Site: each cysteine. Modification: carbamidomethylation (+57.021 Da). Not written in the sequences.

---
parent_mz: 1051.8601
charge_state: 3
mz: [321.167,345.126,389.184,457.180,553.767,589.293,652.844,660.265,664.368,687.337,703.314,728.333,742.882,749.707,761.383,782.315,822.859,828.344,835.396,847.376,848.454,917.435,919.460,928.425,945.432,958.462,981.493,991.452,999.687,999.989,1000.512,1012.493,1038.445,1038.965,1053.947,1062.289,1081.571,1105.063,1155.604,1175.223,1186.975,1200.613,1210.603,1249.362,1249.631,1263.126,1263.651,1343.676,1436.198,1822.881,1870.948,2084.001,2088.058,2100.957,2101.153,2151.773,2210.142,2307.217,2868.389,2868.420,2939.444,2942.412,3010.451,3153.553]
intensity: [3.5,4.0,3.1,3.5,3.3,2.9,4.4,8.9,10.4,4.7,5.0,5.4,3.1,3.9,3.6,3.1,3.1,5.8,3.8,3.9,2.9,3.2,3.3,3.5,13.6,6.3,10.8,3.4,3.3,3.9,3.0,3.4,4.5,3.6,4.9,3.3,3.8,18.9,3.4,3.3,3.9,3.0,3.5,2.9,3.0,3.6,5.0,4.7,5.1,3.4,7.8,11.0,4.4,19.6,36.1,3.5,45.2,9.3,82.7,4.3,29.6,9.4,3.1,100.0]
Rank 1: LTAPSCSEVPLQGYQQALEASMKPFVSSK
Est. probability: 90%
Other possibilities: -
Error: +2.0 ppm
Cleavages seen: 8 of 28
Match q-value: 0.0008
Species: Mus musculus
Observed mass: 3152.558 Da
Order taken from the database: L1-T2, P4-V9, P10-L11, G13-L18, A20-K23, P24-K29
Annotation: {"y6": 664.368, "y10": 1081.571, "y11": 1210.603, "y17": 1870.948, "y18 2+": 999.989, "y20 2+": 1105.063, "y26": 2868.389, "y27": 2939.444, "b9": 945.432, "b8-H2O": 828.344, "a9": 917.435, "parent": 3153.553, "int PSCSEV": 660.265}

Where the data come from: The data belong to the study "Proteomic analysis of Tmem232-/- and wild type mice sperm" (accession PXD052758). Material from Mus musculus was analysed. Proteolysis was carried out with trypsin. The mass spectrometer was timsTOF Pro. The peak lists were processed by MaxQuant, which moves fragments of known charge to their 1+ m/z.